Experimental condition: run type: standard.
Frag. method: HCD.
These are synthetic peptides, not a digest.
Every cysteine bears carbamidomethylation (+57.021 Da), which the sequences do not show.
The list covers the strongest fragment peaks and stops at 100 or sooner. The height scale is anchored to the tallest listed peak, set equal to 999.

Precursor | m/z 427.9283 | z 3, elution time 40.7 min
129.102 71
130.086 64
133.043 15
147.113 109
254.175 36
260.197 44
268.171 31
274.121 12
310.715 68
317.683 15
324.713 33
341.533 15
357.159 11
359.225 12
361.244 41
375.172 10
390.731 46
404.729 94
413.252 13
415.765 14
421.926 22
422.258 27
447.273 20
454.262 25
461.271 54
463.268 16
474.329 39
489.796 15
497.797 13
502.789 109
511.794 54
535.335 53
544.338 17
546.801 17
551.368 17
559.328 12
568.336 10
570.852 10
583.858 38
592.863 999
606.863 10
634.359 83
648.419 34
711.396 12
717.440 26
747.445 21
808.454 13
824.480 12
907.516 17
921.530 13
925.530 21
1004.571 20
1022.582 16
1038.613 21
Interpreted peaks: y1 +K (147.11), y2 +L (260.20), y3 +T (361.24), y4 +L (474.33), y5 +C (634.36), y5^2 (317.68), y6 +L (747.45), y9^2 +RAL (544.34), y10^2 +P (592.86), b5 (535.34), b5^2 (268.17), b6 +L (648.42), b6^2 (324.71), b7 +C (808.45), b7^2 (404.73), b8 +L (921.53), b8^2 (461.27), b9 +T (1022.58), b9^2 (511.79), b10^2 +L (568.34), y1-H2O (129.10), y1-NH3 (130.09), y10-H2O^2 (583.86), b9-H2O (1004.57), b9-H2O^2 (502.79), b10-H2O^2 (559.33), precursor-H2O^3 (421.93), int LC (274.12), int CLT-H2O (357.16), int CLT (375.17), int PRALL (551.37), int PRALLC (711.40), imm(C(cam)) (133.04), precursor-H2O^3 M+1 (422.26)
First choice: PPRALLCLTLK
Certainty: high
Next best: none close
Elemental formula: C58H104N16O14S | Theoretical neutral mass: 1280.7639 Da | Share of listed intensity explained: 84% | Cleavages seen: 8 of 10